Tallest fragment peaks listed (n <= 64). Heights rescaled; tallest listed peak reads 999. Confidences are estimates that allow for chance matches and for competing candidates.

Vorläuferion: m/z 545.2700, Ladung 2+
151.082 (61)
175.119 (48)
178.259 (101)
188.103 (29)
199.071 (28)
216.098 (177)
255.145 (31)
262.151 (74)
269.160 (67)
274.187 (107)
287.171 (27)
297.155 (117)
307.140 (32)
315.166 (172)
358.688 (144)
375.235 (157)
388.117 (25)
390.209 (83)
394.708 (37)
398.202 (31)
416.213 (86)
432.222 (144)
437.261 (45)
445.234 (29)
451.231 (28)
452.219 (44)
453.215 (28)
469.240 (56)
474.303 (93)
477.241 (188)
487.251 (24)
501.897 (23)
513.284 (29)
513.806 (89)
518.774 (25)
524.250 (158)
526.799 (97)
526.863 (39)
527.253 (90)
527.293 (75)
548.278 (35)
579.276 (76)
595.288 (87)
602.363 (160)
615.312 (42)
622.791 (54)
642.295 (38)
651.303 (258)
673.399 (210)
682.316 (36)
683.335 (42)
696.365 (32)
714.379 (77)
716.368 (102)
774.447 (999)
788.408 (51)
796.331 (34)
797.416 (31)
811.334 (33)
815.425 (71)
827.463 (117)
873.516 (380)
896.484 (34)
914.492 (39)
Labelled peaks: y1 +R at 175.119; y4 +GSA at 390.209; y5 +S at 477.241; y6 +A at 548.278; y8 +PA at 716.368; y8(2+) at 358.688; y9(2+) +F at 432.222; b4-H2O at 453.215; b5-H2O at 524.250; b6-H2O at 595.288; b7-H2O at 682.316
Leading candidate: EPFPAASGSAR
How sure: 99%
Formula: C47H72N14O16; Monoisotopic mass: 1088.5251 Da; Backbone bonds with an ion: 6 of 10; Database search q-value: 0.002; Protein: Transcription factor SOX-18 (SOX18, P35713); Species: Homo sapiens

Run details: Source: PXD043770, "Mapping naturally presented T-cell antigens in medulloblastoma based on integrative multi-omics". The sample comes from Homo sapiens. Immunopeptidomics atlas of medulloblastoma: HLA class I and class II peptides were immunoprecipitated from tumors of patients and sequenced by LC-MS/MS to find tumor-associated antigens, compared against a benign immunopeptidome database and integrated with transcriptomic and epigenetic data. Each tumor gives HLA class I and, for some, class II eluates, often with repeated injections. Sample conditions: material: brain tumor tissue; clinical group: medulloblastoma; extract: HLA class I immunoprecipitation (W6/32). Digestion enzyme: none used. Instrument used: Orbitrap Fusion Lumos. Fragmentation used: CID.